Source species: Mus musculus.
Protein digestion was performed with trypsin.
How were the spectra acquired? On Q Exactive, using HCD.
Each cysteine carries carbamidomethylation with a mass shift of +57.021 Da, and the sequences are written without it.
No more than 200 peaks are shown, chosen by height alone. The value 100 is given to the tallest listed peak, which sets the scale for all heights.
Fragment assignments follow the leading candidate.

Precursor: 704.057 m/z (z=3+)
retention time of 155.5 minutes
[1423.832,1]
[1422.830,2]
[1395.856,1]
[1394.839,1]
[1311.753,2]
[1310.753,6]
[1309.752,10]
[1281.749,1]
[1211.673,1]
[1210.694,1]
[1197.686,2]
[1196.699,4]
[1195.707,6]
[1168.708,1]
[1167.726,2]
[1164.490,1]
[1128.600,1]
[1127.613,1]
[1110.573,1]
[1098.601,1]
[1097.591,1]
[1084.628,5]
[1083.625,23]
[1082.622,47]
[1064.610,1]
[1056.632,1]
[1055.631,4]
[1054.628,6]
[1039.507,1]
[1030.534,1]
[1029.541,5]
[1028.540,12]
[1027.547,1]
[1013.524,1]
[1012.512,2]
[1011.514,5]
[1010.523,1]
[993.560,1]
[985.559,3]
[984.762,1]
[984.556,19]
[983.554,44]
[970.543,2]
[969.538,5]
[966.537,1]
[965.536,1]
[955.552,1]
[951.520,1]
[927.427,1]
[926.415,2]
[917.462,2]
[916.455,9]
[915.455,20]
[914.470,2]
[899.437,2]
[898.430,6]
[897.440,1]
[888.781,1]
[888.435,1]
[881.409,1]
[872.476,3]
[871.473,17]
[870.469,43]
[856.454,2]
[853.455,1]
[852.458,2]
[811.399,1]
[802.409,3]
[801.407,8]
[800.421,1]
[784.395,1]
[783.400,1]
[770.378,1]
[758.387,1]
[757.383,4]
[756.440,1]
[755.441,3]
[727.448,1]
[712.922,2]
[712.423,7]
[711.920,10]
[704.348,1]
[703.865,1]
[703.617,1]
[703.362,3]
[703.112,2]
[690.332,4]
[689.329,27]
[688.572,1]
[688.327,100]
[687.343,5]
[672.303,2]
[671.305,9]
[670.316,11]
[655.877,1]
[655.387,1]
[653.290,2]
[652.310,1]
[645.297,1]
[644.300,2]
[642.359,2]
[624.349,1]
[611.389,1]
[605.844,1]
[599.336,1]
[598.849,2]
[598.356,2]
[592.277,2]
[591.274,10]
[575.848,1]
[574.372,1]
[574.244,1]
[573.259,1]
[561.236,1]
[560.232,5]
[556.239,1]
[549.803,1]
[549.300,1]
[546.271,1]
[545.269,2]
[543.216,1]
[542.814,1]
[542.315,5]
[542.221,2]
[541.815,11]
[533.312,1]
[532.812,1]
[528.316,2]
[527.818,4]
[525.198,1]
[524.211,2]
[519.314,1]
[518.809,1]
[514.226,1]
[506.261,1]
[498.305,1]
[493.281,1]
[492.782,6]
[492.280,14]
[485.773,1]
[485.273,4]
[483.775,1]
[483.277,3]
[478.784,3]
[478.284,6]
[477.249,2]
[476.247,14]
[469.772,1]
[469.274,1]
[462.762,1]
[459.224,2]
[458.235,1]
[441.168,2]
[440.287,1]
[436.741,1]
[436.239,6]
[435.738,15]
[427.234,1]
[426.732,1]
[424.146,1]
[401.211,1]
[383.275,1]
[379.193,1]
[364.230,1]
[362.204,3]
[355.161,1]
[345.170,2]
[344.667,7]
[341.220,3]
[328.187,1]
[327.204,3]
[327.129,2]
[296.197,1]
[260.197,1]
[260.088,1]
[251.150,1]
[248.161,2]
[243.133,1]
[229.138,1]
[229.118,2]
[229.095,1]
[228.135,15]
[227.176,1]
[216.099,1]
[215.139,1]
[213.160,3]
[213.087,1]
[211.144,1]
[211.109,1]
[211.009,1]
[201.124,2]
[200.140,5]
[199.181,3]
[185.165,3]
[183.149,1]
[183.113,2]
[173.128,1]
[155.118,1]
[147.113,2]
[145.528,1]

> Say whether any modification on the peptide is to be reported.
Modified: yes (deamidation on N15).

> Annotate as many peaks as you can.
147.113 y1; 248.161 y2; 362.204 y3; 476.247 y4; 591.274 y5; 688.327 y6; 344.667 y6++; 801.407 y7; 401.211 y7++; 915.455 y8; 458.235 y8++; 1028.540 y9; 1127.613 y10; 227.176 b2; 383.275 b3; 498.305 b4; 642.359 b6; 755.441 b7; 870.469 b8; 435.738 b8++; 983.554 b9; 492.280 b9++; 1082.622 b10; 541.815 b10++; 1195.707 b11; 598.356 b11++; 1309.752 b12; 1422.830 b13; 711.920 b13++; 459.224 y4-NH3; 573.259 y5-H2O; 574.244 y5-NH3; 670.316 y6-H2O; 671.305 y6-NH3; 783.400 y7-H2O; 897.440 y8-H2O; 898.430 y8-NH3; 1010.523 y9-H2O; 1011.514 y9-NH3; 506.261 y9-NH3++; 1110.573 y10-NH3; 624.349 b6-H2O; 852.458 b8-H2O; 426.732 b8-H2O++; 965.536 b9-H2O; 483.277 b9-H2O++; 1064.610 b10-H2O; 532.812 b10-H2O++; 199.181 a2; 727.448 a7; 955.552 a9; 1054.628 a10; 1281.749 a12; 1394.839 a13; 173.128 internal SI-CO; 183.113 internal SI-H2O; 183.149 internal LP-CO; 185.165 internal LV-CO; 200.140 internal IN-CO; 201.124 internal SI; 211.144 internal LP; 213.087 internal PN(+0.98); 213.160 internal LV; 216.099 internal NT; 228.135 internal IN; 229.095 internal NN; 229.118 internal ID; 260.088 internal DGS; 327.129 internal PN(+0.98)N; 327.204 internal VIN; 328.187 internal DLV; 341.220 internal INL; 440.287 internal LVIN; 542.221 internal PN(+0.98)NNT; 229.138 internal IN isotope; 345.170 y6++ isotope; 427.234 b8-H2O++ isotope; 436.239 b8++ isotope; 436.741 b8++ 2nd isotope; 477.249 y4 isotope; 483.775 b9-H2O++ isotope; 492.782 b9++ isotope; 493.281 b9++ 2nd isotope; 533.312 b10-H2O++ isotope; 542.315 b10++ isotope; 542.814 b10++ 2nd isotope; 592.277 y5 isotope; 672.303 y6-NH3 isotope; 689.329 y6 isotope; 690.332 y6 2nd isotope; 712.423 b13++ isotope; 712.922 b13++ 2nd isotope; 756.440 b7 isotope; 802.409 y7 isotope; 853.455 b8-H2O isotope; 871.473 b8 isotope; 872.476 b8 2nd isotope; 899.437 y8-NH3 isotope; 916.455 y8 isotope; 917.462 y8 2nd isotope; 966.537 b9-H2O isotope; 984.556 b9 isotope; 985.559 b9 2nd isotope; 1012.512 y9-NH3 isotope; 1029.541 y9 isotope; 1055.631 a10 isotope; 1056.632 a10 2nd isotope; 1083.625 b10 isotope; 1084.628 b10 2nd isotope; 1310.753 b12 isotope; 1311.753 b12 2nd isotope; 1423.832 b13 isotope

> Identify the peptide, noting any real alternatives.
  LIRDGSIDLVINLPN(+0.98)NNTK (0.95)

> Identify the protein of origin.
Carbamoyl-phosphate synthase [ammonia], mitochondrial (Cps1, Q8C196), residues 1426 to 1444.

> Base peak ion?
m/z 688.327 is y6: the last 6 residues (PNNNTK), charge 1+.